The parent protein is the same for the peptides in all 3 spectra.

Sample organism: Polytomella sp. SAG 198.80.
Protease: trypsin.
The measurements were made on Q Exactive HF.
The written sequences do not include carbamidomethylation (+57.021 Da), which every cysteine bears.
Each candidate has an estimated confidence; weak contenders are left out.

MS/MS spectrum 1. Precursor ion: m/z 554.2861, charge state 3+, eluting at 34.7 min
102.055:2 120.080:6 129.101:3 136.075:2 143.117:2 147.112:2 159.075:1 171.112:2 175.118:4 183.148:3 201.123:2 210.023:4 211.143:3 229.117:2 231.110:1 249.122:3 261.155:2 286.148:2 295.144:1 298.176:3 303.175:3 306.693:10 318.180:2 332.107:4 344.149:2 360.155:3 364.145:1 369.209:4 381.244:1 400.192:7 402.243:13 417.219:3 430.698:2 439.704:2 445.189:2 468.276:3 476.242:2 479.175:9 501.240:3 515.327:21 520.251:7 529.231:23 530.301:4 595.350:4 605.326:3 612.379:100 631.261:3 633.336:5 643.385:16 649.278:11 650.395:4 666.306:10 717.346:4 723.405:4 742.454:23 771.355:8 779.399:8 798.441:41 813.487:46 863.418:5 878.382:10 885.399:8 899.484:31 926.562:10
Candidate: VAFTDDITGEPLVQR (0.99)
Ions assigned: 612.379 -> y5; 798.441 -> y7; 899.484 -> y8; 515.327 -> y4; 402.243 -> y3; 649.278 -> b6; 306.693 -> y5(2+); 479.175 -> internal-FTDD; 120.080 -> immonium F; 723.405 -> y6-H2O; 595.350 -> y5-NH3; 175.118 -> y1; 332.107 -> internal-TDD; 303.175 -> y2; 183.148 -> internal-PL-CO; 211.143 -> internal-PL; 249.122 -> internal-FT; 318.180 -> b3; 445.189 -> internal-TDDI; 171.112 -> b2; 201.123 -> internal-DI-CO; 286.148 -> y2-NH3; 229.117 -> internal-DI; 143.117 -> a2; 102.055 -> immonium E; 231.110 -> internal-FT-H2O; 159.075 -> internal-TG

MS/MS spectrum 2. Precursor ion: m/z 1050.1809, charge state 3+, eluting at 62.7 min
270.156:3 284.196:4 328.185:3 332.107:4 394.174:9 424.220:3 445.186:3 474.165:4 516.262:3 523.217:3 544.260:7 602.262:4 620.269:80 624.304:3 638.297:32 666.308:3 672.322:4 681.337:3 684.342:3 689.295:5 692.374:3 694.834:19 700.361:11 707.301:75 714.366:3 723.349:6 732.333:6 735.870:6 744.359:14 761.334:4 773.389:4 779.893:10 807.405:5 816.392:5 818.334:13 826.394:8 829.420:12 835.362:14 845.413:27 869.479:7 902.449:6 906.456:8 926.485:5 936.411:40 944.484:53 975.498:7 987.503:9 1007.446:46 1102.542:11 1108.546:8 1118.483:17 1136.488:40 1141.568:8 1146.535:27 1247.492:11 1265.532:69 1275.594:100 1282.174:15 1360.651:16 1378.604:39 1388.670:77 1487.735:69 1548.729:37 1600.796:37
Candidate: KAMESGQLVSDEIVIGLIEEATQSPECSK (0.99)
Ions assigned: 1275.594 -> b12; 620.269 -> y5; 1388.670 -> b13; 707.301 -> y6; 1265.532 -> y11; 1487.735 -> b14; 944.484 -> b9; 1007.446 -> y9; 1136.488 -> y10; 936.411 -> y8; 1378.604 -> y12; 1548.729 -> y14; 638.297 -> b12(2+); 845.413 -> b8; 1146.535 -> b11; 694.834 -> b13(2+); 1118.483 -> y10-H2O; 835.362 -> y7; 818.334 -> y7-NH3; 829.420 -> b16(2+); 394.174 -> y3; 732.333 -> b7; 926.485 -> b9-H2O; 689.295 -> y6-H2O; 332.107 -> internal-SDE; 474.165 -> internal-SPEC; 284.196 -> internal-IGL; 602.262 -> y5-H2O; 523.217 -> y4; 516.262 -> b10(2+)

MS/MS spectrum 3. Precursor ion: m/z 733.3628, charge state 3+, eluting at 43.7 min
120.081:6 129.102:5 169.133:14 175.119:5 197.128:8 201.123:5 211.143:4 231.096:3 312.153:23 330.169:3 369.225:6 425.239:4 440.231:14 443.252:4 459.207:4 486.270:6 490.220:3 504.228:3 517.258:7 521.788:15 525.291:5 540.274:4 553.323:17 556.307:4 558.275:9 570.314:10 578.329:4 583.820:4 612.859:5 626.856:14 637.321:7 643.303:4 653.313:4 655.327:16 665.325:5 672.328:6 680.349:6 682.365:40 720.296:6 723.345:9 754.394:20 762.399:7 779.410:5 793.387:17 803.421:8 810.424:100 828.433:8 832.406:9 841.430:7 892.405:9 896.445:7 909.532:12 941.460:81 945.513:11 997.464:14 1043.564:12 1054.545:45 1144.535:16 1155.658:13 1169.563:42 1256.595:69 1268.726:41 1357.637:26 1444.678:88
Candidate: PVDLTEVSTSDLMQEIQHR (0.99)
Ions assigned: 810.424 -> y6; 1444.678 -> y12; 941.460 -> y7; 1256.595 -> y10; 1054.545 -> y8; 1169.563 -> y9; 682.365 -> y5; 1357.637 -> y11; 312.153 -> b3; 754.394 -> b7; 793.387 -> y6-NH3; 553.323 -> y4; 1144.535 -> b11; 655.327 -> b6; 169.133 -> a2; 440.231 -> y3; 197.128 -> b2; 841.430 -> b8; 637.321 -> b6-H2O; 175.119 -> y1; 665.325 -> y5-NH3; 425.239 -> b4; 443.252 -> internal-LTEV; 459.207 -> internal-DLTE; 231.096 -> internal-TE

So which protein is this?
adenylate kinase (PPAR00522_LOCUS13274, A0A7S0V1Q0, Polytomella parva).

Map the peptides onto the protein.
PVDLTEVSTSDLMQEIQHR (2-20), KAMESGQLVSDEIVIGLIEEATQSPECSK (79-107), VAFTDDITGEPLVQR (174-188).

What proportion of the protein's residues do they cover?
26% of the protein: 63 of 238 residues.